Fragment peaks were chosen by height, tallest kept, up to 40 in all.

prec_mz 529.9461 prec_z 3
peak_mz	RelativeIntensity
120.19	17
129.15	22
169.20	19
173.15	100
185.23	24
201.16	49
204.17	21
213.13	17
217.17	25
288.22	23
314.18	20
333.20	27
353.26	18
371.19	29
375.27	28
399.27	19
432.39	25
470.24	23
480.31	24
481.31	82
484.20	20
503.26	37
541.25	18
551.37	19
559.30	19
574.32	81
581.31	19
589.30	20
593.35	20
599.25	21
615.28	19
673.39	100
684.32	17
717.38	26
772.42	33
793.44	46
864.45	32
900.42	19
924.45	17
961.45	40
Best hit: [+26.0157]-DATGIDPVSLIAFDK (0.85)
Mods: an acetaldehyde adduct on the N-terminus; Mass error: -1.7 ppm; Backbone bonds with an ion: 8 of 14; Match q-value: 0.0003; Residues whose order the peaks leave open: D1-A2, P7-V8, S9-L10, A12-K15
Peak labels:
Imm-F 120.19
y1-H2O 129.15
b2 213.13
b3 314.18
b4 371.19
y4 480.31
b5 484.20
b12-H2O++ or b6-H2O 581.31
y5 593.35
b6 599.25
y7 793.44
b9-H2O 864.45

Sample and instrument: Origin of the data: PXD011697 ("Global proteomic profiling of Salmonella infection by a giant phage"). Sample source (organism): Salmonella phage SPN3US. Recorded for this sample: material: cells; medium: M9CA medium with glucose. Proteolytic enzyme: trypsin. The mass spectrometer used for acquisition was Orbitrap Fusion Lumos. Fragment masses are of low resolution, good to about 0.5 m/z.